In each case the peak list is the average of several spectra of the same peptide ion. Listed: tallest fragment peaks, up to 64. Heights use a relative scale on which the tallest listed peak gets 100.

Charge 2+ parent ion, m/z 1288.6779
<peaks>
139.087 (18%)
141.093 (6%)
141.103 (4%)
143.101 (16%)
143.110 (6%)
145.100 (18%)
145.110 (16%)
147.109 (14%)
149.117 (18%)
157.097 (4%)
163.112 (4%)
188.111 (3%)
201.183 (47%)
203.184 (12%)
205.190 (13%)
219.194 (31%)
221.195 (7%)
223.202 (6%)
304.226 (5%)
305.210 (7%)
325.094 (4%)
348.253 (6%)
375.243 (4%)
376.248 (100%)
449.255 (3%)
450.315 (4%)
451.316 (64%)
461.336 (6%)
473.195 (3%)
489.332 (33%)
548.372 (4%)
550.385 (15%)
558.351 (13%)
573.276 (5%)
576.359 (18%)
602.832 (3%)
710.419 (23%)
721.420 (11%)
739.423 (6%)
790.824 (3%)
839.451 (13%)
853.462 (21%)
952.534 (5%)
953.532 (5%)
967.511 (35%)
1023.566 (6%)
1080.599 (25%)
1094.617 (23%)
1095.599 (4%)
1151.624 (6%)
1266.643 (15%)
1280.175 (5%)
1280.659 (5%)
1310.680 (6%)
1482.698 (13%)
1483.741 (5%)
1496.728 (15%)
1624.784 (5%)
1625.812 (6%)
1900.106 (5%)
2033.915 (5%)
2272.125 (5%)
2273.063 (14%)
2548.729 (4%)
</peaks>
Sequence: (itraq8)-ALSYNNIADTDAALEC(cam)VK(itraq8)
Confidence: 99%
Alternatives: nothing close
Calculated mass: 2575.3413 Da
Matched intensity: 62%
Residues whose order the peaks leave open: T10-D11
Interpreted peaks:
<peaks>
139.087 (18%) unassigned
141.093 (6%) unassigned
141.103 (4%) unassigned
143.101 (16%) unassigned
143.110 (6%) unassigned
145.100 (18%) unassigned
145.110 (16%) unassigned
147.109 (14%) unassigned
149.117 (18%) unassigned
157.097 (4%) unassigned
163.112 (4%) unassigned
188.111 (3%) unassigned
201.183 (47%) unassigned
203.184 (12%) unassigned
205.190 (13%) unassigned
219.194 (31%) unassigned
221.195 (7%) unassigned
223.202 (6%) unassigned
304.226 (5%) unassigned
305.210 (7%) tag ion
325.094 (4%) unassigned
348.253 (6%) a1
375.243 (4%) unassigned
376.248 (100%) b1
449.255 (3%) unassigned
450.315 (4%) unassigned
451.316 (64%) y1
461.336 (6%) a2
473.195 (3%) unassigned
489.332 (33%) b2
548.372 (4%) a3
550.385 (15%) y2
558.351 (13%) b3-H2O
573.276 (5%) unassigned
576.359 (18%) b3
602.832 (3%) unassigned
710.419 (23%) y3
721.420 (11%) b4-H2O
739.423 (6%) b4
790.824 (3%) unassigned
839.451 (13%) y4
853.462 (21%) b5
952.534 (5%) y5
953.532 (5%) y5 iso1
967.511 (35%) b6
1023.566 (6%) y6
1080.599 (25%) b7
1094.617 (23%) y7
1095.599 (4%) unassigned
1151.624 (6%) b8
1266.643 (15%) b9
1280.175 (5%) precursor-NH3++
1280.659 (5%) precursor-NH3++ iso1
1310.680 (6%) y9
1482.698 (13%) b11
1483.741 (5%) unassigned
1496.728 (15%) y11
1624.784 (5%) b13
1625.812 (6%) b13 iso1
1900.106 (5%) unassigned
2033.915 (5%) unassigned
2272.125 (5%) unassigned
2273.063 (14%) unassigned
2548.729 (4%) unassigned
</peaks>

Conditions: Species of origin: Escherichia coli. Frag. method: HCD.